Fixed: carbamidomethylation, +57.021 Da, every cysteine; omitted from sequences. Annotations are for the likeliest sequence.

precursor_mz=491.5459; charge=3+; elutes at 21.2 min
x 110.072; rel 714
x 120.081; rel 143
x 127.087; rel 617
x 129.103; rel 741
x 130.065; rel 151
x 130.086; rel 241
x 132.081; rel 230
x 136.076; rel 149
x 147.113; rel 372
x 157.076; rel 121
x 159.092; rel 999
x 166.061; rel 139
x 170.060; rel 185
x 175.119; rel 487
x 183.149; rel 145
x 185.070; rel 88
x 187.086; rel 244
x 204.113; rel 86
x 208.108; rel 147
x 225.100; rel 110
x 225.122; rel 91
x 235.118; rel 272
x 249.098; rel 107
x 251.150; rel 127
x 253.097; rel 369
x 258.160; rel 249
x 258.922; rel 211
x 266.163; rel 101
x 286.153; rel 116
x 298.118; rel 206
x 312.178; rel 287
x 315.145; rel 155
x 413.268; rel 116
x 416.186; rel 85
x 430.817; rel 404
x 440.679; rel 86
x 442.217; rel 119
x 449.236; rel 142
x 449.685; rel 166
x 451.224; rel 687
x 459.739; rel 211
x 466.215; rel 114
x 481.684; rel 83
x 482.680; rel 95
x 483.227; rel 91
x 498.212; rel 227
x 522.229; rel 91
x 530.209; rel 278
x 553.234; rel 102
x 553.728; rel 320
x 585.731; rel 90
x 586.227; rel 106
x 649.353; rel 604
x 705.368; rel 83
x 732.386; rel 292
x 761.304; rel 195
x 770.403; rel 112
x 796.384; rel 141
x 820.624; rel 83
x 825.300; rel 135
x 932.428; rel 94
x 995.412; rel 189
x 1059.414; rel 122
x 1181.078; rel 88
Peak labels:
147.113: y1
825.300: y6
481.684: y7++
1059.414: y8
530.209: y8++
286.153: b2
129.103: y1-H2O
130.086: y1-NH3
761.304: y6-CH4SO
449.685: y7-CH4SO++
995.412: y8-CH4SO
498.212: y8-CH4SO++
585.731: y9-NH3++
586.227: b9-H2O++
258.160: a2
110.072: Imm-H
159.092: Imm-W
Interpretation: VWQPHSCM(ox)M(ox)HK
How sure: 98%
Molecular formula: C62H93N19O17S3
Monoisotopic mass: 1471.6159 Da
Precursor error: -0.0 ppm
Share of listed intensity explained: 36%
Cleavages seen: 5 of 10
Protein match: N-acetylneuraminate (7)9-O-acetyltransferase (CASD1, Q96PB1)
Location: 63-73
Organism: Homo sapiens
Residues whose order the peaks leave open: V1-W2, S6-H10

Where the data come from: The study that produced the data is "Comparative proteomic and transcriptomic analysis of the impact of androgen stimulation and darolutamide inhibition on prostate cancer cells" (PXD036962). This sample is of Homo sapiens origin. Experimental condition: strain: VCaP; material: prostate cancer cell line. The enzyme used for digestion was trypsin. Instrument: Q Exactive Plus (fragmentation by HCD).